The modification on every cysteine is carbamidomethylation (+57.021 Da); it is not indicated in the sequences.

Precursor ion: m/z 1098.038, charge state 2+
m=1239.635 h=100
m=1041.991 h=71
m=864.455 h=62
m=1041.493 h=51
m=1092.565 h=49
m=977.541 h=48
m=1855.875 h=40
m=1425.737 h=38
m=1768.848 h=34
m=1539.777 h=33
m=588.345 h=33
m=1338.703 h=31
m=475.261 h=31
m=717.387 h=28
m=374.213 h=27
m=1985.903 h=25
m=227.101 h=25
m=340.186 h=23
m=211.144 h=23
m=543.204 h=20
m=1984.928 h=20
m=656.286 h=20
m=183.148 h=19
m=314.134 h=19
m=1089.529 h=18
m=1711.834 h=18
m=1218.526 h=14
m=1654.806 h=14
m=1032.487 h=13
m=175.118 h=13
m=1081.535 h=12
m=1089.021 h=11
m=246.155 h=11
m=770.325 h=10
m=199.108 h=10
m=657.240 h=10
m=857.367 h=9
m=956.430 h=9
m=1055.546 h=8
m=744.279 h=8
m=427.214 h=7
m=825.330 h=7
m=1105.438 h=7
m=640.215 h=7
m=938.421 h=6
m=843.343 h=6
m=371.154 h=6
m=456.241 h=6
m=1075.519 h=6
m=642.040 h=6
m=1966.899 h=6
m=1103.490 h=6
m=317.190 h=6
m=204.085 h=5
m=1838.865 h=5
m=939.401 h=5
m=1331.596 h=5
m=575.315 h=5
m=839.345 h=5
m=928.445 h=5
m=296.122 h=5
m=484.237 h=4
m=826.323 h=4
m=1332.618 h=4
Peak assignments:
m/z 175.118: y(1)
m/z 246.155: y(2)
m/z 317.190: y(3)
m/z 374.213: y(4)
m/z 475.261: y(5)
m/z 588.345: y(6)
m/z 717.387: y(7)
m/z 864.455: y(8)
m/z 977.541: y(9)
m/z 1092.565: y(10)
m/z 1239.635: y(11)
m/z 1338.703: y(12)
m/z 1425.737: y(13)
m/z 1539.777: y(14)
m/z 1654.806: y(15)
m/z 1711.834: y(16)
m/z 1768.848: y(17)
m/z 1855.875: y(18)
m/z 928.445: y(18) 2+
m/z 1984.928: y(19)
m/z 1041.493: y(20) 2+
m/z 211.144: b(2)
m/z 340.186: b(3)
m/z 427.214: b(4)
m/z 484.237: b(5)
m/z 656.286: b(7)
m/z 770.325: b(8)
m/z 857.367: b(9)
m/z 956.430: b(10)
m/z 1103.490: b(11)
m/z 1218.526: b(12)
m/z 1331.596: b(13)
m/z 1838.865: y(18)-NH3
m/z 1966.899: y(19)-H2O
m/z 1032.487: y(20)-H2O 2+
m/z 839.345: b(9)-H2O
m/z 938.421: b(10)-H2O
m/z 939.401: b(10)-NH3
m/z 183.148: a(2)
m/z 456.241: a(5)
m/z 1089.021: parent-H2O 2+
m/z 1089.529: parent-NH3 2+
m/z 199.108: int. PE-CO
m/z 227.101: int. PE
m/z 296.122: int. PES-H2O
m/z 314.134: int. PES
m/z 371.154: int. PESG
m/z 543.204: int. PESGGD
m/z 1041.991: y(20) 2+ isotope
First choice: LPESGGDNSVFDIFELTGAAR - high
PTMs: none
Molecular formula: C96H147N25O34
Theoretical neutral mass: 2194.0542 Da
Matched intensity: 90%
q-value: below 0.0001
Measured neutral mass: 2194.061 Da
Residues the ladder does not order: none

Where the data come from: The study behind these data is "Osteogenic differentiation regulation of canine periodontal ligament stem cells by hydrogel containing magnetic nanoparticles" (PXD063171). Material from Canis lupus lupus was analysed. Conditions of this sample: material: periodontal ligament stem cells. Proteins were subjected to digestion with trypsin. Spectrometer: Q Exactive.